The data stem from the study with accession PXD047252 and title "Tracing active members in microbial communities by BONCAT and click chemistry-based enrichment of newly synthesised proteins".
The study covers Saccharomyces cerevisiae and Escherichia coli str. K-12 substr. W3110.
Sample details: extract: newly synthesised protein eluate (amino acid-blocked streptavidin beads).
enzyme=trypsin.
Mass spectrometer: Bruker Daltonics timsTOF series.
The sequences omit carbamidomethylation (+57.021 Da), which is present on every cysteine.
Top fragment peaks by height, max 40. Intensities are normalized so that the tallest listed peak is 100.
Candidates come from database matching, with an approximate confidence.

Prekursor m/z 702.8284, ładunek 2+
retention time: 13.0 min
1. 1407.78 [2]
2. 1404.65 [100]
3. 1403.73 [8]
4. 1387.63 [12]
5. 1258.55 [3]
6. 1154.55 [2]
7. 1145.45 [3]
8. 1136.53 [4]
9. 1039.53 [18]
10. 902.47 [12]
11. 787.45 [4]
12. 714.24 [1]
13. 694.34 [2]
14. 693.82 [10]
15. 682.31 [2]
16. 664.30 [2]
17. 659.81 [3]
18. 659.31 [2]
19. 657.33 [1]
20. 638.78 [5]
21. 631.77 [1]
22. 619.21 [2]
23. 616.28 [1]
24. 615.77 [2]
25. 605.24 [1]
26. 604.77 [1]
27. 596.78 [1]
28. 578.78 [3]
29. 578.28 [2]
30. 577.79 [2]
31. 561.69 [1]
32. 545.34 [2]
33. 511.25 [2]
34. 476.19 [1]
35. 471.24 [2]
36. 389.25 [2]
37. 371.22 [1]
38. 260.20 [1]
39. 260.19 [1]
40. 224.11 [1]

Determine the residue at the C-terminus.
Lysine, written K.

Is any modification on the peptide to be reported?
None to report.

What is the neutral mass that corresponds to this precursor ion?
1403.642 Da; that is (m/z − 1.00728) times 2.

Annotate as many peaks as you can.
1404.65 p, 1039.53 y8, 902.47 y7, 693.82 p-18^2, 787.45 y6, 1136.53 y9-18, 1145.45 b9, 578.78 y9^2 M+2, 1258.55 b10, 578.28 y9^2 M+1, 1154.55 y9, 659.31 y10^2, 577.79 y9^2, 389.25 y3, 545.34 y4, 260.19 y2, 714.24 b6-18

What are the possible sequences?
SYDHDNQRELK
Confidence in the match: 99%

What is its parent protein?
Xanthine-guanine phosphoribosyltransferase (gpt, P0A9M6, Escherichia coli), residues 62 to 72.